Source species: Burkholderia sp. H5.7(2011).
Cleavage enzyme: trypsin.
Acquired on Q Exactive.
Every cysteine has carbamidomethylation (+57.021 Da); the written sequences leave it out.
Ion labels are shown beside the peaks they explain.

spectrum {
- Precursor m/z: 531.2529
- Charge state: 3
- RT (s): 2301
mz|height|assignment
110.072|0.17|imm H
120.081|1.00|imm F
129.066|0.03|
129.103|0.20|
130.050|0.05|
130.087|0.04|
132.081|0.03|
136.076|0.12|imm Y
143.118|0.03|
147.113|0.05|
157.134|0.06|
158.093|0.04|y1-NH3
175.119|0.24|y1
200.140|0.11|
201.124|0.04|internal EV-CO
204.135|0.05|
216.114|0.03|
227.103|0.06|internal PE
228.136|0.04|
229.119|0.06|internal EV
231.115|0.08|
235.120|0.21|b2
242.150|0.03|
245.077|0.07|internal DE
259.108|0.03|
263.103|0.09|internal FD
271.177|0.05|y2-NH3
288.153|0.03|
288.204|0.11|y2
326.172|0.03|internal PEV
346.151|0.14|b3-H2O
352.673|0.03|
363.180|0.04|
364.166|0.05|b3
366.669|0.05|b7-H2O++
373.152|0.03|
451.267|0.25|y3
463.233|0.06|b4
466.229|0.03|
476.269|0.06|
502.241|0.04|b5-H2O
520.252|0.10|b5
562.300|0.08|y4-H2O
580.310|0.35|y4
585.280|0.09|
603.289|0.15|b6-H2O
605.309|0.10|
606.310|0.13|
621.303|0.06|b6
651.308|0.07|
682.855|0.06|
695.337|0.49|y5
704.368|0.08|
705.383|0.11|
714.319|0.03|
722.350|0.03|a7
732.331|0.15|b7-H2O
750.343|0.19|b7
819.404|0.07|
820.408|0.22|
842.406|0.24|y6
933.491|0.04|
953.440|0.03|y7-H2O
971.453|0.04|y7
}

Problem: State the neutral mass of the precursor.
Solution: 1590.737 Da [(m/z − 1.00728) × 3].

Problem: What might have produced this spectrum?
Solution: HPEVGTEFDEYLR
How sure: confident, 99%
Close rivals: nothing close

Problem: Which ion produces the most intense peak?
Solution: That peak, m/z 120.081, is imm F: the immonium ion of phenylalanine.